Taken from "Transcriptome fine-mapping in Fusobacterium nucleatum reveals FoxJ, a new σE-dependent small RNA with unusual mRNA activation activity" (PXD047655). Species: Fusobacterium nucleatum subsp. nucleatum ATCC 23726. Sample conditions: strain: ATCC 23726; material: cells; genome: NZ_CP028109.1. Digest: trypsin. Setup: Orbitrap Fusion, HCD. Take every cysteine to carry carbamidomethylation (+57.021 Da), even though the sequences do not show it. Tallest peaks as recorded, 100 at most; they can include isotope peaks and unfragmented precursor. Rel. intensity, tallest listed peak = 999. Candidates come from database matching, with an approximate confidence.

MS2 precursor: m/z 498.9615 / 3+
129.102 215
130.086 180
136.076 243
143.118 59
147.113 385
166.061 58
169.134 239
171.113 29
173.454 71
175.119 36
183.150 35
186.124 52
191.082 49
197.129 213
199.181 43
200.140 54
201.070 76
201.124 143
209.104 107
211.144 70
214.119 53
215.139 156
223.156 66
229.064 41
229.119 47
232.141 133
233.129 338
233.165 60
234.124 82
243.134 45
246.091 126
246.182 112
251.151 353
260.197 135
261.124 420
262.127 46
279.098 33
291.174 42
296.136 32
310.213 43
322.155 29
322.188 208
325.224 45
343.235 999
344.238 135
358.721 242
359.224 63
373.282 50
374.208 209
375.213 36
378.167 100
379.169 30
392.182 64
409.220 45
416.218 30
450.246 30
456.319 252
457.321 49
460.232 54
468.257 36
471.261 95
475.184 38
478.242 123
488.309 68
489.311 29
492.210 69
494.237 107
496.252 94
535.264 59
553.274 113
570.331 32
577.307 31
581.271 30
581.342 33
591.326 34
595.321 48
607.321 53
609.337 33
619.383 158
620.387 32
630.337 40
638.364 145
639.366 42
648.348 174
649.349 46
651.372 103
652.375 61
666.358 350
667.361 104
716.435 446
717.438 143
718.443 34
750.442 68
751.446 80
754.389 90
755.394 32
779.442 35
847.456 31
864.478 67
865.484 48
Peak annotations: 129.102 = y1-H2O, 130.086 = y1-NH3, 136.076 = immonium Y, 143.118 = internal LG-CO, 147.113 = y1, 169.134 = internal PV-CO, 171.113 = internal LG, 183.150 = internal LP-CO, 197.129 = internal PV, 201.124 = internal SL, 209.104 = internal HA, 211.144 = internal LP, 223.156 = a2, 233.129 = internal PY-CO, 246.182 = y2, 251.151 = b2, 261.124 = internal PY, 262.127 = internal PY M+1, 296.136 = internal HAS, 310.213 = internal LPV, 322.188 = b3, 325.224 = y3-H2O, 343.235 = y3, 344.238 = y3 M+1, 358.721 = y6++, 359.224 = y6++ M+1, 374.208 = internal LPY, 375.213 = internal LPY M+1, 409.220 = b4, 456.319 = y4, 457.321 = y4 M+1, 468.257 = a5, 471.261 = internal PYLP, 478.242 = b5-H2O, 496.252 = b5, 570.331 = internal PYLPV, 581.342 = a6, 591.326 = b6-H2O, 609.337 = b6, 619.383 = y5, 620.387 = y5 M+1, 638.364 = a7, 639.366 = a7 M+1, 648.348 = b7-H2O, 649.349 = b7-H2O M+1, 666.358 = b7, 667.361 = b7 M+1, 716.435 = y6, 717.438 = y6 M+1, 718.443 = y6 M+2, 751.446 = a8, 779.442 = b8
Top hit: LHASSLGLPYLPVK (99%)
Modified residues: none | Monoisotopic mass: 1493.8606 Da | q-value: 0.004 | Taxon: Fusobacterium nucleatum | Observed mass: 1493.863 Da